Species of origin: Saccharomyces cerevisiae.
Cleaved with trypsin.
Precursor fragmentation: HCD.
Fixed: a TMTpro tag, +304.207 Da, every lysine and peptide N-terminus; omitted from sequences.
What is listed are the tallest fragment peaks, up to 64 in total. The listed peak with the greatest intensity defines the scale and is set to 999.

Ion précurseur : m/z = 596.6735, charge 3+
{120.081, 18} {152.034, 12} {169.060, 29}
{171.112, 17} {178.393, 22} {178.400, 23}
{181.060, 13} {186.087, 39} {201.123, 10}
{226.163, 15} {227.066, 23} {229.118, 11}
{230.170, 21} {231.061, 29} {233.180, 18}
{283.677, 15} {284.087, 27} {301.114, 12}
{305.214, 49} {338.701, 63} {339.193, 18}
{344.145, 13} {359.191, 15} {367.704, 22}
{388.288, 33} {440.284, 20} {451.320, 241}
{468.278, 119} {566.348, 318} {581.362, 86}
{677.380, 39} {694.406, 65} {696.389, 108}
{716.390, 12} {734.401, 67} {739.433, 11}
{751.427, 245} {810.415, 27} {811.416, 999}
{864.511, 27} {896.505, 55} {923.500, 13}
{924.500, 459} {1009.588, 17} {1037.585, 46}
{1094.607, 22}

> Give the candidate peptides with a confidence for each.
YLDDLLGQDK
Match confidence: 99%

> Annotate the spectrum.
451.320,y1+
226.163,y1++
566.348,y2+
283.677,y2++
694.406,y3+
751.427,y4+
864.511,y5+
468.278,b1+
581.362,b2+
696.389,b3+
811.416,b4+
924.500,b5+
1037.585,b6+
1094.607,b7+
677.380,y3-NH3+
338.701,y3-H2O++
339.193,y3-NH3++
734.401,y4-NH3+
367.704,y4-NH3++
440.284,a1+
896.505,a5+
1009.588,a6+
171.112,LG internal
186.087,GQ internal
201.123,LD-CO internal
229.118,LD internal
231.061,DD internal
301.114,GQD internal
344.145,LDD internal
305.214,tag ion